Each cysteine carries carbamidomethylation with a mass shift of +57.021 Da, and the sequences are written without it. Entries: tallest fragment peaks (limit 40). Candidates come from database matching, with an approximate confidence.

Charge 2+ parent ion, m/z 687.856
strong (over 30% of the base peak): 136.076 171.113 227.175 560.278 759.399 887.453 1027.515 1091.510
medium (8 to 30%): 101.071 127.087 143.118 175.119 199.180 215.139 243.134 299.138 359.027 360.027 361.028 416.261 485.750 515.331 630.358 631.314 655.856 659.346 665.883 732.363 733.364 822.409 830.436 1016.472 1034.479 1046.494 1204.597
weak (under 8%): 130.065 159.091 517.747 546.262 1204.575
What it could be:
#1 VALGM(+15.99)GAEDVGALR - 99%
Calculated mass: 1373.6973 Da; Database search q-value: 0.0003; Protein match: 3-octaprenyl-4-hydroxybenzoate carboxy-lyase (ubiD, Q9HTV3); Precursor neutral mass: 1373.697 Da; Order not fixed by the main ion series: V1-A2, A12-L13
Annotation:
| m/z | ion |
|---|---|
| 887.453 | y9 |
| 1091.510 | y11 |
| 1027.515 | y11-CH4SO |
| 171.113 | b2 |
| 759.399 | y7 |
| 1204.597 | y12 |
| 175.119 | y1 |
| 143.118 | a2 |
| 630.358 | y6 |
| 416.261 | y4 |
| 515.331 | y5 |
| 1034.479 | y10 |
| 830.436 | y8 |
| 485.750 | y10-CH4SO²⁺ |
| 655.856 | prec-CH4SO²⁺ |
| 1016.472 | b11 |
| 517.747 | y10²⁺ |
| 546.262 | y11²⁺ |

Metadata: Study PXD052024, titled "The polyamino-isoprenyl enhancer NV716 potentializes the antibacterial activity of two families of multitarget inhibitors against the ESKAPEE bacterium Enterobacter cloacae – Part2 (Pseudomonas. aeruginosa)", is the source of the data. The biological material was derived from Pseudomonas aeruginosa BWHPSA046. Sample details: strain: PAO1; material: total cell lysate; extract: streptavidin enrichment of desthiobiotin-clicked proteins. Proteins were subjected to digestion with trypsin. Spectra from Q Exactive Plus. Charge deconvolution was applied to those fragments whose charge was readable.